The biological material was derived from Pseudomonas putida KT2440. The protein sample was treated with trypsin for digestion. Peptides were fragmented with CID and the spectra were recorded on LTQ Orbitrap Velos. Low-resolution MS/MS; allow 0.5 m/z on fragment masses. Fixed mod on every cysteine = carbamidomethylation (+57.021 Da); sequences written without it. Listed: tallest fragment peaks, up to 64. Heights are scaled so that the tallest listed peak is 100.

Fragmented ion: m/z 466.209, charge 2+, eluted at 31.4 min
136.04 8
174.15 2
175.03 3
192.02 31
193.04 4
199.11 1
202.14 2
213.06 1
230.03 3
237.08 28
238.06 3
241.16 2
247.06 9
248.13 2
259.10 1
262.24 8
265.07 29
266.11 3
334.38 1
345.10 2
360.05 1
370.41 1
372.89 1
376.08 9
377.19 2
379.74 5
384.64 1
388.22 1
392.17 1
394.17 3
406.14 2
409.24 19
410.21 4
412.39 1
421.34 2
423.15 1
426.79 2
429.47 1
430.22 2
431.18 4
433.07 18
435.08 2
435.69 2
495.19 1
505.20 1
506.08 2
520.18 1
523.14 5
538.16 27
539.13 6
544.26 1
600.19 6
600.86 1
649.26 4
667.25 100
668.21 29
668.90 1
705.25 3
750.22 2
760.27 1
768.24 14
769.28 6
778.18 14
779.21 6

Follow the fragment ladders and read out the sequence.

The precursor sits at m/z 466.209 with charge 2+, so the neutral mass is 930.403 Da.

y series | from C-terminus | start H2O + H+ (19.018):
y1 175.03: +156.01 = R
y2 262.24: +87.21 = S
y3 409.24: +147.00 = F
y4 538.16: +128.92 = E
y5 667.25: +129.09 = E
y6 768.24: +100.99 = T
MH+ minus the last y ion: 163.17 = Y

Here is the b series, read from the N-terminus and starting from a proton (1.007):
b2 265.07: +264.06 = a gap that could be T + Y
b3 394.17: +129.10 = E
b4 523.14: +128.97 = E
The last b ion falls 390.26 short of MH+ minus water, which corresponds to a gap that this step does not resolve

For the matched peptide, YTEEFSR, the calculated mass is 930.408 Da.

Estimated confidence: very high
Interpreted peaks:
- 667.25: y5
- 668.21: y5 isotope
- 265.07: b2
- 237.08: a2
- 538.16: y4
- 409.24: y3
- 768.24: y6
- 376.08: b3-H2O
- 247.06: b2-H2O
- 262.24: y2
- 539.13: y4 isotope
- 769.28: y6 isotope
- 523.14: b4
- 649.26: y5-H2O
- 410.21: y3 isotope
- 175.03: y1
- 394.17: b3
- 377.19: b3-H2O isotope